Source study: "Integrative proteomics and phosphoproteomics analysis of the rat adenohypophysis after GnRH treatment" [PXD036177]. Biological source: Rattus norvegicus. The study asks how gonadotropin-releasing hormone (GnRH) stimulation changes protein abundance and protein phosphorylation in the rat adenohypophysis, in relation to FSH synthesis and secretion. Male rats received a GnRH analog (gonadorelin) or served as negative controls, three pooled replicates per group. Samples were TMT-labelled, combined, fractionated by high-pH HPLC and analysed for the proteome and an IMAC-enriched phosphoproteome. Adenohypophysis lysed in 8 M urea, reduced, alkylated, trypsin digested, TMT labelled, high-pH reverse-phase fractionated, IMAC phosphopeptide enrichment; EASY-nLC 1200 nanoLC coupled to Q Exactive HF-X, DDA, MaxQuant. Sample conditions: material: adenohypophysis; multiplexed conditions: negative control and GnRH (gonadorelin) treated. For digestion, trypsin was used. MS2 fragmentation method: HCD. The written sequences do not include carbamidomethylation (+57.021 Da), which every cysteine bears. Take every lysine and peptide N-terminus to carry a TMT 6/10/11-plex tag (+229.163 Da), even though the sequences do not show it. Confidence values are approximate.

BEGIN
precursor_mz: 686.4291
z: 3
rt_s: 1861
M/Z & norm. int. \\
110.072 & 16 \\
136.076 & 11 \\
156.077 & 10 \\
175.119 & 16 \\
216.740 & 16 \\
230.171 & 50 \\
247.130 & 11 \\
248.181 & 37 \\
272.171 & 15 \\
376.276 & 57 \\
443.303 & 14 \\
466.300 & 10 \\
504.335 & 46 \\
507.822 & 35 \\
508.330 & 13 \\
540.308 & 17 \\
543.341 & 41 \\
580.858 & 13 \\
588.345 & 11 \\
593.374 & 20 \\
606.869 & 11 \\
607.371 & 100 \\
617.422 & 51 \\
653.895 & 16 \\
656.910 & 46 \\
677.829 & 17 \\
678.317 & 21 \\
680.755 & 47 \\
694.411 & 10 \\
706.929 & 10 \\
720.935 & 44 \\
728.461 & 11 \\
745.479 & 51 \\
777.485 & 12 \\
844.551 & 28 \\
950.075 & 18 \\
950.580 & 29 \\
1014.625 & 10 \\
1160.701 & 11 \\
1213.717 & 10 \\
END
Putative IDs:
* KGIQEAQVQLQK (confident, 99%)
Mods: only the fixed ones; Theoretical neutral mass: 2056.2613 Da; Mass error: +2.0 ppm; Intensity explained: 65%; Bonds covered: 8 of 11; Protein: Pyridoxal-dependent decarboxylase domain-containing protein 1 (Pdxdc1, A0A1W2Q6L1); Protein positions: 652-663; Taxon: Rattus norvegicus; Neutral mass: 2056.265 Da
Peak annotations: 230.17: cleaved tag, 376.28: y1, 443.30: b4 2+, 504.34: y2, 507.82: b5 2+, 543.34: b6 2+, 607.37: b7 2+, 617.42: y3, 656.91: b8 2+, 680.76: p-NH3 3+, 720.94: b9 2+, 728.46: y4-NH3, 745.48: y4, 777.49: b10 2+, 844.55: y5, 1014.63: b5, 1213.72: b7